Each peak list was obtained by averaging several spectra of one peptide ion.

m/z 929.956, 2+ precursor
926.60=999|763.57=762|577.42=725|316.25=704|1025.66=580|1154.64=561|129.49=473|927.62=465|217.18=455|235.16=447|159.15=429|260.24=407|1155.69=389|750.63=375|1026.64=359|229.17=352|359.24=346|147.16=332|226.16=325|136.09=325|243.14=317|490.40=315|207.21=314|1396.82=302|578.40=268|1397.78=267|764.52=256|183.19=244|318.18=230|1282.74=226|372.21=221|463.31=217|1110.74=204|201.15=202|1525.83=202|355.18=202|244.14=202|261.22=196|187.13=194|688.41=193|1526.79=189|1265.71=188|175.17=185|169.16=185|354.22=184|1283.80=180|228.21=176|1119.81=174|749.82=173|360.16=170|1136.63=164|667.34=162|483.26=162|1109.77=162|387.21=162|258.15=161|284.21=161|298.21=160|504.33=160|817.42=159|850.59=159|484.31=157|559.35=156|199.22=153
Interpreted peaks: y(1) +K = 147.16; y(2) +L = 260.24; y(3) +V = 359.24; y(4) +M = 490.40; y(5) +S = 577.42; y(7) +YW = 926.60; y(8) +V = 1025.66; y(9) +E = 1154.64; y(10) +Q = 1282.74; y(11) +N = 1396.82; y(12) +E = 1525.83; b(2) +FS = 235.16; b(4) +VE = 463.31; y(8)-18^2+ = 504.33; y(9)-18 = 1136.63; b(2)-18 = 217.18; b(3)-18 = 316.25; b(5)-18 = 559.35; b(6)-17 = 688.41; b(7)-17 = 817.42; a(2) = 207.21; y(6) or y(12)^2+ = 763.57; y(10)-17 or b(10)-17 = 1265.71; Imm-Y = 136.09; Imm-W = 159.15; y(5) iso1 = 578.40; y(7) iso1 = 927.62; y(8) iso1 = 1026.64; y(9) iso1 = 1155.69; y(10) iso1 = 1283.80; y(11) iso1 = 1397.78; y(12) iso1 = 1526.79
Suggested sequence: FSVENQEVYWSMVLK 99%
Modified residues: none | Chemical formula: C86H127N19O25S | Calculated mass: 1857.8971 Da | Explained intensity: 63% | Cleavages seen: 12 of 14 | Order not shown by the fragments: F1-S2, Y9-W10

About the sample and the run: In terms of species, the sample is from Zea mays. Spectra were acquired by HCD fragmentation. Expect fragment mass errors of up to 0.5 m/z.